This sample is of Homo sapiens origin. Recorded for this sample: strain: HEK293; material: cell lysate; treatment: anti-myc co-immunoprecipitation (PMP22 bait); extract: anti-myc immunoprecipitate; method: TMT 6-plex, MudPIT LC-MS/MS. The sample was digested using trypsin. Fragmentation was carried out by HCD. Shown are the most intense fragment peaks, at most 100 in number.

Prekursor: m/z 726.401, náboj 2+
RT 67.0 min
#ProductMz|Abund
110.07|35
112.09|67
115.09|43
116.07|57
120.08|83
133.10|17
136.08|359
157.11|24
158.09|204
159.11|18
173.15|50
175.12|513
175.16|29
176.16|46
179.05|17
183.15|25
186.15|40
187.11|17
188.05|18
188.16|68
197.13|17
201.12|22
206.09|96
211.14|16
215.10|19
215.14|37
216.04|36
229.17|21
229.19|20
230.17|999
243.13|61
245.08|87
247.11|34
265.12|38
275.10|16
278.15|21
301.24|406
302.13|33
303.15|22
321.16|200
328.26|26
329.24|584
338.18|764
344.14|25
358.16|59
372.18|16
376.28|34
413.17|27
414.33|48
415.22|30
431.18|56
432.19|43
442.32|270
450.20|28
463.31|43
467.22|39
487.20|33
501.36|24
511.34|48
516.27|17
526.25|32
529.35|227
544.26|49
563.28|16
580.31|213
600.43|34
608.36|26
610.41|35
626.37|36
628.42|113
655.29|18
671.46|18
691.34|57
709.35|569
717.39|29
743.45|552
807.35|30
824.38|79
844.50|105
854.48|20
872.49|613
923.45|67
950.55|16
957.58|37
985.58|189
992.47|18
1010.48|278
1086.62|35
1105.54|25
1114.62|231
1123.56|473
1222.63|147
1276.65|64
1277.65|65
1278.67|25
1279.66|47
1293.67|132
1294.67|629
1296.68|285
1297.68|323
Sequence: [TMT6plex]-VISVDELEYR
Estimated confidence: firm
Formula: C62[13C]4H107N14[15N]O21
Monoisotopic mass: 1450.7870 Da
Matched intensity: 75%
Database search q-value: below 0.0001
From protein: Eukaryotic translation initiation factor 4E transporter (EIF4ENIF1, Q9NRA8)
Position in protein: 975-984
Ions assigned: whole tag at 230.17 | y2 at 338.18 | b6 at 872.49 | b1 at 329.24 | y5 at 709.35 | b5 at 743.45 | y1 at 175.12 | y9 at 1123.56 | a1 at 301.24 | immonium Y at 136.08 | y8 at 1010.48 | b2 at 442.32 | b8 at 1114.62 | b3 at 529.35 | y4 at 580.31 | y1-NH3 at 158.09 | y2-NH3 at 321.16 | b7 at 985.58 | b4 at 628.42 | a6 at 844.50 | int. DE at 245.08 | y6 at 824.38 | immonium R-NH3 at 112.09 | y7 at 923.45 | int. EL at 243.13 | int. DEL at 358.16 | y5-H2O at 691.34 | int. SVDE at 431.18 | a2 at 414.33 | b3-H2O at 511.34 | y3 at 467.22 | int. EL-CO at 215.14 | a7 at 957.58 | a8 at 1086.62 | b4-H2O at 610.41 | a4 at 600.43 | int. DELE at 487.20 | int. SVD at 302.13 | int. ISVD at 415.22 | y6-NH3 at 807.35 | parent-H2O(2+) at 717.39 | y3-NH3 at 450.20 | y9-H2O at 1105.54 | int. VDE at 344.14 | a3 at 501.36 | y1-H2O at 157.11 | int. IS at 201.12 | b6-H2O at 854.48 | int. VD at 215.10 | y8-H2O at 992.47 | int. SV-CO at 159.11 | int. SV at 187.11 | y4-NH3 at 563.28 | int. ELE at 372.18